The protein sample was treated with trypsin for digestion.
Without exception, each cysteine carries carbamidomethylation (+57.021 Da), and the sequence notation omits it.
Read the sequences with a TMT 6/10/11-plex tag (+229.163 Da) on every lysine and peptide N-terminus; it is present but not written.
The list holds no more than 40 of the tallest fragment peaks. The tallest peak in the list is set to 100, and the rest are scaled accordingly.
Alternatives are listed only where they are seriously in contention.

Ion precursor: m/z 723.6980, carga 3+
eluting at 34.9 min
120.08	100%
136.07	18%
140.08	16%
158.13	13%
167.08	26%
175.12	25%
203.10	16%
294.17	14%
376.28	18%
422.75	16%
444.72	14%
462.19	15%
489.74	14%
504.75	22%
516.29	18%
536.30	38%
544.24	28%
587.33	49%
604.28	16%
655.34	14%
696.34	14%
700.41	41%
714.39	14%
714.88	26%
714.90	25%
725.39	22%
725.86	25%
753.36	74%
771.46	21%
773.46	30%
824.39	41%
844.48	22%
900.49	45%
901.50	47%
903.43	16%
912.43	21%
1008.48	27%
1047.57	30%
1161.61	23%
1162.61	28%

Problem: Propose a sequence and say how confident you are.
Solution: ASQALAEFNPSAGCCK [high]

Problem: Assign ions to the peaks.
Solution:
ion	m/z
y1 +K	376.28
y2 +C	536.30
y3 +C	696.34
y4 +G	753.36
y5 +A	824.39
y7 +PS	1008.48
y7^2	504.75
b3 +ASQ	516.29
b4 +A	587.33
b5 +L	700.41
b6 +A	771.46
b7 +E	900.49
b8 +F	1047.57
b9 +N	1161.61
imm. F	120.08
b7+i	901.50
b9+i	1162.61

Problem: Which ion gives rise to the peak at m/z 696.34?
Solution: m/z 696.34 is labelled y3, which refers to the last 3 residues (CCK), charge 1+.